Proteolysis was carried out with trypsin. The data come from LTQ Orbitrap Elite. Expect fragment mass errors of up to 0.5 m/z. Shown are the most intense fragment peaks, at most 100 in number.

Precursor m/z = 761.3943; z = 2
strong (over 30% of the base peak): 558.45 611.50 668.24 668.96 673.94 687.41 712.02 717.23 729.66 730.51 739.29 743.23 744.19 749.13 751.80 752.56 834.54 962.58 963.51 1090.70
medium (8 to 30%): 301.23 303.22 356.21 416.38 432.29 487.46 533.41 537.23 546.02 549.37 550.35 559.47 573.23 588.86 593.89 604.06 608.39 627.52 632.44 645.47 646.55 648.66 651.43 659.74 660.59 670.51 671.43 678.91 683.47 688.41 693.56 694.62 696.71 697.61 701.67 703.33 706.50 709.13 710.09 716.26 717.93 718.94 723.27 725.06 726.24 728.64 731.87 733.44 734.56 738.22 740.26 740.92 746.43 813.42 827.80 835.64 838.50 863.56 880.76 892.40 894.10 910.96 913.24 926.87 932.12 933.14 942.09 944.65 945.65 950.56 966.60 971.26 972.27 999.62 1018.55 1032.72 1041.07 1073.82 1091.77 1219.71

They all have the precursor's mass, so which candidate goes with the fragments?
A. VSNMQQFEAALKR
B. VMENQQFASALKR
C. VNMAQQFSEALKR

Final answer: A, VSNMQQFEAALKR.

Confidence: 99%
Peaks accounted for: 712.02 is y12²⁺, 962.58 is y8, 752.56 is parent-H2O²⁺, 834.54 is y7, 558.45 is y5, 611.50 is y10²⁺, 687.41 is y6, 1090.70 is y9, 963.51 is y8 13C, 487.46 is y4, 1091.77 is y9 13C, 835.64 is y7 13C, 559.47 is y5 13C, 546.02 is y9²⁺, 416.38 is y3, 432.29 is b4, 303.22 is y2, 1219.71 is b11, 301.23 is b3